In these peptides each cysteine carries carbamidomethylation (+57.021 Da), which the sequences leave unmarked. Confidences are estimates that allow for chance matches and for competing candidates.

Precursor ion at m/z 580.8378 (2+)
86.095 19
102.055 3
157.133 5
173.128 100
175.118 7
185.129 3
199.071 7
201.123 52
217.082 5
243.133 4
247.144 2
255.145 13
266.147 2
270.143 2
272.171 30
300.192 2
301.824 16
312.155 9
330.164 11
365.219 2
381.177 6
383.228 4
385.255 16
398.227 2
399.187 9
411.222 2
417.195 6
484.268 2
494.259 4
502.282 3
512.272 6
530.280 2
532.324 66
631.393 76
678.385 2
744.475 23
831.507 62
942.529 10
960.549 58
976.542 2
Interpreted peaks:
mz,ion
175.118,y1
272.171,y2
385.255,y3
532.324,y4
631.393,y5
744.475,y6
831.507,y7
960.549,y8
201.123,b2
330.164,b3
417.195,b4
530.280,b5
255.145,y2-NH3
312.155,b3-H2O
399.187,b4-H2O
512.272,b5-H2O
173.128,a2
199.071,internal-ES-H2O
217.082,internal-ES
243.133,internal-LE
247.144,internal-VF
300.192,internal-SLV
86.095,imm(L/I)
102.055,imm(E)
Peptide call: SLESLVFIPR - high
Modifications: none; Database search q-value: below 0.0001; Protein match: Methyltransferase domain-containing protein (SMACR_09004, A0A8S8ZZT5); Residues: 27-36; Taxon: Sordaria macrospora; Order taken from the database: S1-L2

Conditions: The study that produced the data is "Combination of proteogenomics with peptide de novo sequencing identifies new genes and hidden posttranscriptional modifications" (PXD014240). Material from Sordaria macrospora was analysed. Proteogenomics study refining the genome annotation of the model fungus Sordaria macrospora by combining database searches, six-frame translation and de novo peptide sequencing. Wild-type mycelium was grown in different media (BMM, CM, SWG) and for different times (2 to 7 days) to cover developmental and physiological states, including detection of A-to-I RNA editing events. Experimental condition: strain: R19027 (wild type); genotype: wild type; genome: PRJNA391581; material: mycelium; time: 7 days; medium: BMM liquid medium; method: trypsin digestion, pH 8. The protease here was trypsin.